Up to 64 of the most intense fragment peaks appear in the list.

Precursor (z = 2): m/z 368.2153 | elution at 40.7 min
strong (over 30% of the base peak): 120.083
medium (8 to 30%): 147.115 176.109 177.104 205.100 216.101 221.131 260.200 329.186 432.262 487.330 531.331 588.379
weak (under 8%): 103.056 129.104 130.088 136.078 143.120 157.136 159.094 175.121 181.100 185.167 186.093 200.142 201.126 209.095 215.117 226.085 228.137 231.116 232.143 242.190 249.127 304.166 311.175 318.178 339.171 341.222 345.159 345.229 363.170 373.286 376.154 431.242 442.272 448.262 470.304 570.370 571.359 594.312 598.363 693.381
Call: GFVSLGR
Est. probability: 0.95
Runners-up: -
Intensity explained: 47% | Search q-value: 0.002 | Neutral mass: 734.416 Da
Peak annotations: 120.083: immonium F | 175.121: y1 | 177.104: a2 | 201.126: internal SL | 205.100: b2 | 215.117: y2-NH3 | 232.143: y2 | 304.166: b3 | 345.229: y3 | 432.262: y4 | 531.331: y5

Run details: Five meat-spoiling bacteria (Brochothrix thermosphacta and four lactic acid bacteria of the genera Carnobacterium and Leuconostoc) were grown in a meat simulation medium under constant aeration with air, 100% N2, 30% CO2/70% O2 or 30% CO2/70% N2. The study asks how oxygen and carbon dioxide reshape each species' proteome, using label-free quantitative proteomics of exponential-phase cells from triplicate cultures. Experimental condition: material: bacterial cells; medium: meat simulation medium; time: exponential growth phase. Protein digestion was performed with trypsin. Spectra from Q Exactive HF-X, fragmentation method HCD.